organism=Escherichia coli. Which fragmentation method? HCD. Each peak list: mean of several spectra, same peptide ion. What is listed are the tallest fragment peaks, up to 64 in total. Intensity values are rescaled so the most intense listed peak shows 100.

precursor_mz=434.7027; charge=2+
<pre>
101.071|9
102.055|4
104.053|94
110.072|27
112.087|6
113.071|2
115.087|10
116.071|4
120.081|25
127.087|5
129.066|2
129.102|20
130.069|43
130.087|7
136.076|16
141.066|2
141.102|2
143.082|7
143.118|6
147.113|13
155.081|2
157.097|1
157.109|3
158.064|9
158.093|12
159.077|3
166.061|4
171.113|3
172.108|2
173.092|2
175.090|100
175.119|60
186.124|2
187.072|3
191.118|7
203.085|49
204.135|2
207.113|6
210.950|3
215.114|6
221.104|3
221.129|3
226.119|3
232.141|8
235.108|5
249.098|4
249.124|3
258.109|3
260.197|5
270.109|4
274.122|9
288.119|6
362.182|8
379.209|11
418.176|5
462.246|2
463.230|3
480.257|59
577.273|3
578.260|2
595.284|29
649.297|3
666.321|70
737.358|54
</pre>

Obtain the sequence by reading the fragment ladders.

Converting the precursor at m/z 434.7027 (2+) to neutral mass gives 867.391 Da.

The y ions, taken from the C-terminus, build up from water plus a proton (19.018):
y1 175.119: +156.101 = R
y2 232.141: +57.022 = G
y3 379.209: +147.068 = F
y4 480.257: +101.048 = T
y5 595.284: +115.027 = D
y6 666.321: +71.037 = A
y7 737.358: +71.037 = A
Delta (MH+ - last y): 131.04 = M

b-ion series, N-terminus onward, starting at 1.007 (a proton):
b2 203.085: +202.078 = a mass that would fit A + M, or C + V, or D + S, or T + T
b3 274.122: +71.037 = A

The peptide assignment is MAADTFGR, for which the calculated mass is 867.391 Da.

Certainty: 0.99
Peak identities: 104.05 imm M | 112.09 imm R-NH3 | 115.09 internal AA-CO | 120.08 imm F | 143.08 internal AA | 157.11 y1-H2O | 158.09 y1-NH3 | 159.08 internal AD-CO | 175.09 a2 | 175.12 y1 | 187.07 internal AD | 203.09 b2 | 215.11 y2-NH3 | 221.13 internal TF-CO | 232.14 y2 | 249.12 internal TF | 258.11 internal AAD | 270.11 internal ADT-H2O | 274.12 b3 | 288.12 internal ADT | 362.18 y3-NH3 | 379.21 y3 | 462.25 y4-H2O | 463.23 y4-NH3 | 480.26 y4 | 577.27 y5-H2O | 578.26 y5-NH3 | 595.28 y5 | 649.30 y6-NH3 | 666.32 y6 | 737.36 y7